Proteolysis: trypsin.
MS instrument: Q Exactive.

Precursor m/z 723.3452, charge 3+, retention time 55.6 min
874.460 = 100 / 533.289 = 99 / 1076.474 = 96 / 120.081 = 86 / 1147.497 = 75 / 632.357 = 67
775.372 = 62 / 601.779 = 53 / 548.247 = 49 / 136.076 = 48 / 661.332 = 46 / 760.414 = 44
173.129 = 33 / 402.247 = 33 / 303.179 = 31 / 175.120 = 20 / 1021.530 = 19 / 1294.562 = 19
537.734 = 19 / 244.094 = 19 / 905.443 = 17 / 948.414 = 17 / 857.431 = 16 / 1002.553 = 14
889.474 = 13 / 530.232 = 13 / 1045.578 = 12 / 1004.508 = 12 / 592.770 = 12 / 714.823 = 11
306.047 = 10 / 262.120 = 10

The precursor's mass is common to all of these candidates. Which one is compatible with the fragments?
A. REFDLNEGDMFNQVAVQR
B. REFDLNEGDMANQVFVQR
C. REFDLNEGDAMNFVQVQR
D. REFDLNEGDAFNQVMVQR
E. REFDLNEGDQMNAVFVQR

(D)

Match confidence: high
Fragment assignments: 120.08 imm(F), 175.12 y1, 244.09 int NE, 262.12 int FN, 303.18 y2, 402.25 y3, 530.23 b4-H2O, 533.29 y4, 548.25 b4, 632.36 y5, 661.33 b5, 760.41 y6, 775.37 b6, 857.43 y7-NH3, 874.46 y7, 1004.51 y8-NH3, 1021.53 y8, 1076.47 b9, 1147.50 b10, 1294.56 b11